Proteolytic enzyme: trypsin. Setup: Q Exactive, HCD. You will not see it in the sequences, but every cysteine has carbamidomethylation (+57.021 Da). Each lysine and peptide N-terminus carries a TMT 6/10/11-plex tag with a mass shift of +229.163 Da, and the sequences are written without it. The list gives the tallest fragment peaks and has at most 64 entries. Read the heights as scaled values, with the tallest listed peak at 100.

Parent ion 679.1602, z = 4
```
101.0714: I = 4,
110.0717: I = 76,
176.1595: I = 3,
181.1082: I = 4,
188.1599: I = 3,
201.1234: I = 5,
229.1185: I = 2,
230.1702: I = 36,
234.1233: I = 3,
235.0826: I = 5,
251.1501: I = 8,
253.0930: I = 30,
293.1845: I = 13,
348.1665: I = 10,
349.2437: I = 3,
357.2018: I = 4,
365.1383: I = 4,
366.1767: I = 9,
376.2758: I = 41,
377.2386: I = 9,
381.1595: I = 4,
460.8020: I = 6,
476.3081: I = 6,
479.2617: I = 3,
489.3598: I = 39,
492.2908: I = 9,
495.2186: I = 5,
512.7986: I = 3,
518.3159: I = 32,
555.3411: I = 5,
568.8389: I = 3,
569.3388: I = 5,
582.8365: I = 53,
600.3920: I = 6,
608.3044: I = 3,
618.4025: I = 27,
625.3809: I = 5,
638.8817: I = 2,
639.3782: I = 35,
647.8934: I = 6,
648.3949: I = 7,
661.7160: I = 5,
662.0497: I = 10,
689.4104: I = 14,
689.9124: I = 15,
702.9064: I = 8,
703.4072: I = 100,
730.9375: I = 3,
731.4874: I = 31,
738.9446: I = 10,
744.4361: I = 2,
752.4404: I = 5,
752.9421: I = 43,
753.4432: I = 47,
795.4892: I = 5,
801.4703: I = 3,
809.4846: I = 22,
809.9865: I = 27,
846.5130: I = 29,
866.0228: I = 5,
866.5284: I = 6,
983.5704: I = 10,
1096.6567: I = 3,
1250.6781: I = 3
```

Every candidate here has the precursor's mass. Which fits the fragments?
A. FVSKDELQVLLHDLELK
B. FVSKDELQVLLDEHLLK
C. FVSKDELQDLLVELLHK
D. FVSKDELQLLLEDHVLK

FVSKDELQVLLHDLELK (A).

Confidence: very strong, 99%
Ions assigned: y1 (376.2758); y2 (489.3598); y3 (618.4025); y4 (731.4874); y5 (846.5130); y6 (983.5704); y6^2 (492.2908); y7 (1096.6567); b1 (377.2386); b2 (476.3081); b4^2 (460.8020); b5^2 (518.3159); b6^2 (582.8365); b7^2 (639.3782); b8^2 (703.4072); b9^2 (752.9421); b10^2 (809.4846); b11^2 (866.0228); b13^3 (661.7160); y3-H2O (600.3920); b9-NH3^2 (744.4361); a1 (349.2437); DL-CO internal (201.1234); DL internal (229.1185); LH internal (251.1501); HD internal (253.0930); LHD internal (366.1767); LLHD internal (479.2617); HDLE internal (495.2186); Imm-Q (101.0714); Imm-H (110.0717); tag ion (230.1702); b13^3 isotope (662.0497); b9^2 isotope (753.4432); b10^2 isotope (809.9865); b11^2 isotope (866.5284)